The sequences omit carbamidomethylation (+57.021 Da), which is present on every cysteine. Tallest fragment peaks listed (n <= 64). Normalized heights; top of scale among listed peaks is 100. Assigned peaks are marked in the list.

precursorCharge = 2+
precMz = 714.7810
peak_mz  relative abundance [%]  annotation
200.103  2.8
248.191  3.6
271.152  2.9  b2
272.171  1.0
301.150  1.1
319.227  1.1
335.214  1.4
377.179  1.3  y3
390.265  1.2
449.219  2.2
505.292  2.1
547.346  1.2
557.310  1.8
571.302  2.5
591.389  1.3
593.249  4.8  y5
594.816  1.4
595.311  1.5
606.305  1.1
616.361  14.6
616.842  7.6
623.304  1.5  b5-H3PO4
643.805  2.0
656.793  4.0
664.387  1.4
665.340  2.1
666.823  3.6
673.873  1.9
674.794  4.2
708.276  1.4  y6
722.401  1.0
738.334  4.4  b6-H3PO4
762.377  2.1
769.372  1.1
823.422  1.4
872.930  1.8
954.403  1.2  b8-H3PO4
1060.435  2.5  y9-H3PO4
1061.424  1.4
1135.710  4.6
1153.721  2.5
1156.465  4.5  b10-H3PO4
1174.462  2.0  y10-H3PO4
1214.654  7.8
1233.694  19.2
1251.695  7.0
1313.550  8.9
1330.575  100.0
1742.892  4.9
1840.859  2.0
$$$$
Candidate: RNPWS[+79.9663]DSESDR (confidence 90%)
Mods: phosphorylation on S5; Molecular formula: C54H82N19O25P; Calculated mass: 1427.5467 Da; Source protein: DNA topoisomerase 2-alpha (TOP2A, P11388); Precursor neutral mass: 1427.547 Da; Residues the ladder does not order: R1-N2, P3-S5, S7-E8, S9-R11

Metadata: Organism of origin: Homo sapiens. Enzyme used for proteolysis: trypsin. The spectra were recorded on Q Exactive HF-X. Processing: isotope clusters collapsed and converted to charge 1; other peaks left as measured.